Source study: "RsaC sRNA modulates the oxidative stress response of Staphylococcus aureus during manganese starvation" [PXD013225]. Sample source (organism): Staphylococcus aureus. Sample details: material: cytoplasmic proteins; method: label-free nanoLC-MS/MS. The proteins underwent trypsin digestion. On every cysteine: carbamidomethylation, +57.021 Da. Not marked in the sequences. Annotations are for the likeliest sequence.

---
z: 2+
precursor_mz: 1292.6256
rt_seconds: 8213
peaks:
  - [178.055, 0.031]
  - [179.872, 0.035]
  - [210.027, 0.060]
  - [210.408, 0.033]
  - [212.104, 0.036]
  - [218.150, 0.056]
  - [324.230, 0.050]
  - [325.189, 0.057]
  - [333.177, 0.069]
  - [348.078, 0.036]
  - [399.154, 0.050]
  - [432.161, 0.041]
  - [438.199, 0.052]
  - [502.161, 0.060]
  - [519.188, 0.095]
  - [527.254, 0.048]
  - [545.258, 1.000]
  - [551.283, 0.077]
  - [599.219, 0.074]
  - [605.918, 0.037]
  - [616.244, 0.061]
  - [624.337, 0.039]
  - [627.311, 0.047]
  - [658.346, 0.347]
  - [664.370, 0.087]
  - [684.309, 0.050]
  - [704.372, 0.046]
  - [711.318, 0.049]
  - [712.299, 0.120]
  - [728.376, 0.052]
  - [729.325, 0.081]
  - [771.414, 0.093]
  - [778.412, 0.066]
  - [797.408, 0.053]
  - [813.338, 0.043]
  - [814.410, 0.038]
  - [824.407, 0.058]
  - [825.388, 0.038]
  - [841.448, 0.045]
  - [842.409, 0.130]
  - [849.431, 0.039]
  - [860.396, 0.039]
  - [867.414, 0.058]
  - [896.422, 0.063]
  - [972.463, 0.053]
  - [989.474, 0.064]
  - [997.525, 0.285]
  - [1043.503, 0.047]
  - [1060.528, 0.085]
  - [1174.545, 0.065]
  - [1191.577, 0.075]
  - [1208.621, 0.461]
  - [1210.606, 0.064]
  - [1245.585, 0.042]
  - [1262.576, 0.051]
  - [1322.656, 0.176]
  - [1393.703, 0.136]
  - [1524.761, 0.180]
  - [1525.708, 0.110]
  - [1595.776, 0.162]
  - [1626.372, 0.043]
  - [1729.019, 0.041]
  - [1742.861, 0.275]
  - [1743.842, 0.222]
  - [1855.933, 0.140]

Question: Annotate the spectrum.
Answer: y2 +AK 218.150 | y3 +D 333.177 | y5 +PD 545.258 | y6 +I 658.346 | y7 +I 771.414 | y9 +PE 997.525 | y11 +PN 1208.621 | y12 +N 1322.656 | y13 +A 1393.703 | y14 +M 1524.761 | y15 +A 1595.776 | y16 +F 1742.861 | y17 +I 1855.933 | b5 519.188 | b6 +P 616.244 | b7 +I 729.325 | b8 +I 842.409 | b9 +F 989.474 | b10 +A 1060.528 | b11 +M 1191.577 | b12 +A 1262.576 | y5-H2O 527.254 | b5-NH3 502.161 | b6-NH3 599.219 | b7-H2O 711.318 | b7-NH3 712.299 | b8-H2O 824.407 | b8-NH3 825.388 | b9-NH3 972.463 | b10-NH3 1043.503 | b11-NH3 1174.545 | b12-NH3 1245.585 | a8 814.410 | int. NP 212.104 | int. PII 324.230 | int. NPI 325.189 | int. PDDA 399.154 | int. PNPE 438.199 | int. PNPEI 551.283 | int. PNPEII 664.370

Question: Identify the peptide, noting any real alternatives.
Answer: {"SMADNPIIFAMANPNPEIIPDDAK": 0.99}

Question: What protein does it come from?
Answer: NADP-dependent malic enzyme (maeB, A0A380ELF0), residues 293 to 316 (other genes whose proteins hold it: 4).

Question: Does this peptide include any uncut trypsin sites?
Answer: None were missed.

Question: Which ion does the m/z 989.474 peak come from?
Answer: The m/z 989.474 peak is b9, meaning the first 9 residues (SMADNPIIF), charge 1+.